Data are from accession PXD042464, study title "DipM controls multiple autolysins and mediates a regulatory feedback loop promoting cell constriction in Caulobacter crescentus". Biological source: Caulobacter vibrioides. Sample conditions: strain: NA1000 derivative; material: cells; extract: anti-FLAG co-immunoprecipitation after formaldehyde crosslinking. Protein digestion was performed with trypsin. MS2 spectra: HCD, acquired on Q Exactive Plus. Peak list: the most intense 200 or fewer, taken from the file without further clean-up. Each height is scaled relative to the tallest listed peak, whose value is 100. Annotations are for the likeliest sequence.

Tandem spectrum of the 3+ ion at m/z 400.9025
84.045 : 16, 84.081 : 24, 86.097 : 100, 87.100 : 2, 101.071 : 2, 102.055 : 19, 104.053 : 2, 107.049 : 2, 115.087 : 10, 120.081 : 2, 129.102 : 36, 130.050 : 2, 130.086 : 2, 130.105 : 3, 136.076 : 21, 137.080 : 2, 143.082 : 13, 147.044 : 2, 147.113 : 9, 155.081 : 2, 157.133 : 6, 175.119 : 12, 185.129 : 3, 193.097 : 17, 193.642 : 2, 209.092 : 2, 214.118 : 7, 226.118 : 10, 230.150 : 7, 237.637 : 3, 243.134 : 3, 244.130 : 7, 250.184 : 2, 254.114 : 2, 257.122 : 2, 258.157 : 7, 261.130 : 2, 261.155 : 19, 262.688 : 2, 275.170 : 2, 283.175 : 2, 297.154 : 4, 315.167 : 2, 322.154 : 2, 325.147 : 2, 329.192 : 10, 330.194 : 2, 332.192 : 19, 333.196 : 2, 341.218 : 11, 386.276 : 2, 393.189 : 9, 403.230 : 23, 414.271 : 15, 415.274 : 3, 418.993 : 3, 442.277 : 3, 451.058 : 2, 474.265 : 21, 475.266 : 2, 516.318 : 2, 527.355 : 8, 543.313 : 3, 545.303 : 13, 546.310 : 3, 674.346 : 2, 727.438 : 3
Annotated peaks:
m/z 147.113: y1 +K
m/z 261.155: y2 +N
m/z 332.192: y3 +A
m/z 403.230: y4 +A
m/z 474.265: y5 +A
m/z 237.637: y5^2+
m/z 545.303: y6 +A
m/z 674.346: y7 +E
m/z 230.150: b2 +TK
m/z 414.271: b4 +AI
m/z 527.355: b5 +I
m/z 727.438: b7 +EA
m/z 129.102: y1-H2O
m/z 130.086: y1-NH3
m/z 244.130: y2-NH3
m/z 315.167: y3-NH3
m/z 283.175: b3-H2O
m/z 386.276: a4
m/z 115.087: int. AA-CO
m/z 143.082: int. AA
m/z 157.133: int. AI-CO
m/z 185.129: int. AI
m/z 214.118: int. AAA
m/z 243.134: int. IE
m/z 257.122: int. AAN
m/z 84.045: imm E-H2O
m/z 84.081: imm K-NH3
m/z 86.097: imm L/I
m/z 102.055: imm E
m/z 87.100: imm L/I isotope
m/z 130.105: y1-H2O isotope
m/z 333.196: y3 isotope
m/z 415.274: b4 isotope
m/z 475.266: y5 isotope
m/z 546.310: y6 isotope
Ranking: {"TKAIIEAAAANK": 0.99}
Backbone bonds with an ion: 9 of 11
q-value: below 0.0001
Species: Caulobacter vibrioides
Precursor neutral mass: 1199.686 Da